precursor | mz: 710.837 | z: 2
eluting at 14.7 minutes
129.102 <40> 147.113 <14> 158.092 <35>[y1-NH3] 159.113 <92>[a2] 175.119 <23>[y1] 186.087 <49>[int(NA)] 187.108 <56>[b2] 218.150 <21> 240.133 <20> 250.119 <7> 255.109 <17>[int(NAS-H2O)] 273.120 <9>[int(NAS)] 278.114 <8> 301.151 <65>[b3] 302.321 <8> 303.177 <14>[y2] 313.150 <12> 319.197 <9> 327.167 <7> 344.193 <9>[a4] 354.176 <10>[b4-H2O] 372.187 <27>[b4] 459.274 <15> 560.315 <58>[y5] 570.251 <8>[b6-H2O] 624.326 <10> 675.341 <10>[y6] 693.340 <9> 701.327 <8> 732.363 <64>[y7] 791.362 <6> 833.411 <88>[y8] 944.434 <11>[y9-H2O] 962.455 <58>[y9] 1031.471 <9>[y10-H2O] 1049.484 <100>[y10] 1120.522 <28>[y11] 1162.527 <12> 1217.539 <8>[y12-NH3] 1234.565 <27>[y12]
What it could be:
#1 SVNASETGDTGVQR 0.99
PTMs: none | Theoretical neutral mass: 1419.6590 Da | Organism: Giardia duodenalis | Residues whose order the peaks leave open: S1-V2, T10-V12

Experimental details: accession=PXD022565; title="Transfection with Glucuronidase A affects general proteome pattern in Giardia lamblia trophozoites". Species sampled: Giardia duodenalis assemblage B. Sample details: strain: WBC6; material: trophozoites; genotype: wild type (untransfected); medium: modified TYI-S-33. Digestion protease: trypsin. Data were collected with HCD fragmentation on Q Exactive HF.